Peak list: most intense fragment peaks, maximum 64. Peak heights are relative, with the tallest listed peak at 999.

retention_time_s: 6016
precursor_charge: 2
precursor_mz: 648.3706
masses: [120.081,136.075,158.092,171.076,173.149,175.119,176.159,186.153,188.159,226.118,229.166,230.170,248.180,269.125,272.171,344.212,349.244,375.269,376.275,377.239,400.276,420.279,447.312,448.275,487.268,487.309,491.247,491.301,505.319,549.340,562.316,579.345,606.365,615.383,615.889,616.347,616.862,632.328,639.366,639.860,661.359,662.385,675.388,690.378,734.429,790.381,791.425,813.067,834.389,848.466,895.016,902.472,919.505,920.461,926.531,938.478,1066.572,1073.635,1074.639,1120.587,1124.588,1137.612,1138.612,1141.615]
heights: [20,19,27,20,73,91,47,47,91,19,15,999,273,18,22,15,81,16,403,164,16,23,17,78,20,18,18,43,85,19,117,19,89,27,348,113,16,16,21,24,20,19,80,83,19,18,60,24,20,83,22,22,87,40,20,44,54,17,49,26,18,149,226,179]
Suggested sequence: (tmt)-FANQTEK(tmt)
Certainty: 0.99
Theoretical neutral mass: 1294.7287 Da | Precursor mass error: -1.6 ppm | Cleavages seen: 6 of 6 | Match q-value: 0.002 | Measured neutral mass: 1294.727 Da | Peptide ends: one end was not made by the enzyme | Order taken from the database: none
Assignments:
* 230.170 = cleaved tag
* 376.275 = y1+
* 377.239 = b1+
* 562.316 = b3+
* 606.365 = y3+
* 919.505 = y6+
* 505.319 = y2+
* 848.466 = y5+
* 690.378 = b4+
* 349.244 = a1+
* 448.275 = b2+
* 791.425 = b5+
* 920.461 = b6+
* 639.860 = p-NH3++
* 420.279 = a2+
* 639.366 = p-H2O++
* 120.081 = immonium F
* 734.429 = y4+
* 662.385 = a4+
* 487.309 = y2-H2O+

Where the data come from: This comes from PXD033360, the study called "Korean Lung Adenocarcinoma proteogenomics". The sample originates from Homo sapiens. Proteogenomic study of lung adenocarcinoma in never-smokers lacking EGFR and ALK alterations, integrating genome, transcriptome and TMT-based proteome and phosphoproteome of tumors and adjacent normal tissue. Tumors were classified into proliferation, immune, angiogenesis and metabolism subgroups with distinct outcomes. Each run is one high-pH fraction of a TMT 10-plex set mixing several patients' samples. Sample details: material: lung tissue; clinical group: never-smoker lung adenocarcinoma without EGFR or ALK alteration; extract: tryptic peptides, high-pH reversed-phase fraction, global proteome; fraction: 1. Peptides were generated by digestion with trypsin. The instrument in this experiment was Q Exactive; ions were fragmented by HCD.